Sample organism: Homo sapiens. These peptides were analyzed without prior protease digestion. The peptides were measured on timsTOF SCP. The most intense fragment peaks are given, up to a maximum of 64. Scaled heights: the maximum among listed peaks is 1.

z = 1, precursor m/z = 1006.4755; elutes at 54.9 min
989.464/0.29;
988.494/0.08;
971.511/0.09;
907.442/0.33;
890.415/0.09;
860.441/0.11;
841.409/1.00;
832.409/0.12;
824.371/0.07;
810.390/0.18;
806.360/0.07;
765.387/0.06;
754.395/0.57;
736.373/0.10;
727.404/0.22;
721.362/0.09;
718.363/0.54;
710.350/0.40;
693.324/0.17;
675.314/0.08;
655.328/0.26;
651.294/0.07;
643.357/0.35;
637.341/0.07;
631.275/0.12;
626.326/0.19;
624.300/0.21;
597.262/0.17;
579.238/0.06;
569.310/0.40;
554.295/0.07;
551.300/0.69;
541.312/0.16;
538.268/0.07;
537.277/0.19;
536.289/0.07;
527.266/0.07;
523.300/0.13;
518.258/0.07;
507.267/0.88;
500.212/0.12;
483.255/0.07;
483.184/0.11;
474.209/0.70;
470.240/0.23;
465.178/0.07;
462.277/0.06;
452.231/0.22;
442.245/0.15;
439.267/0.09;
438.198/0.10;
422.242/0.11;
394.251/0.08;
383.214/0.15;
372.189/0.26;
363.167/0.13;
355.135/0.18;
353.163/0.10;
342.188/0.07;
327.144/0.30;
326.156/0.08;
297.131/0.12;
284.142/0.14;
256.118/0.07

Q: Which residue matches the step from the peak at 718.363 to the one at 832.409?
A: For a gap of 114.046, the match is asparagine (N), with residue mass 114.043.

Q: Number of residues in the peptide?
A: 9 amino acid residues.

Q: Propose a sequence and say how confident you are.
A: SSNPNPLMF
Match confidence: 0.99
Also possible: none

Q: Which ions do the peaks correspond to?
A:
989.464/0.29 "?";
988.494/0.08 "?";
971.511/0.09 "?";
907.442/0.33 "?";
890.415/0.09 "?";
860.441/0.11 "?";
841.409/1.00 "?";
832.409/0.12 "y7";
824.371/0.07 "b8-NH3";
810.390/0.18 "?";
806.360/0.07 "?";
765.387/0.06 "?";
754.395/0.57 "?";
736.373/0.10 "?";
727.404/0.22 "?";
721.362/0.09 "?";
718.363/0.54 "y6";
710.350/0.40 "b7";
693.324/0.17 "b7-NH3";
675.314/0.08 "?";
655.328/0.26 "?";
651.294/0.07 "?";
643.357/0.35 "?";
637.341/0.07 "?";
631.275/0.12 "?";
626.326/0.19 "?";
624.300/0.21 "?";
597.262/0.17 "b6";
579.238/0.06 "?";
569.310/0.40 "?";
554.295/0.07 "?";
551.300/0.69 "?";
541.312/0.16 "?";
538.268/0.07 "?";
537.277/0.19 "?";
536.289/0.07 "?";
527.266/0.07 "?";
523.300/0.13 "?";
518.258/0.07 "?";
507.267/0.88 "y4";
500.212/0.12 "b5";
483.255/0.07 "?";
483.184/0.11 "b5-NH3";
474.209/0.70 "?";
470.240/0.23 "?";
465.178/0.07 "?";
462.277/0.06 "?";
452.231/0.22 "?";
442.245/0.15 "?";
439.267/0.09 "?";
438.198/0.10 "?";
422.242/0.11 "int PNPL";
394.251/0.08 "?";
383.214/0.15 "?";
372.189/0.26 "?";
363.167/0.13 "?";
355.135/0.18 "?";
353.163/0.10 "?";
342.188/0.07 "int PLM";
327.144/0.30 "?";
326.156/0.08 "?";
297.131/0.12 "y2";
284.142/0.14 "?";
256.118/0.07 "?"
Apparently also in the isolation window: VPWSVGQSF (1+, m/z 1006.51): 383.214 -> b3, 438.198 -> y4, 470.240 -> b4, 537.277 -> y5, 569.310 -> b5, 624.300 -> y6, 626.326 -> b6, 754.395 -> b7, 810.390 -> y7, 907.442 -> y8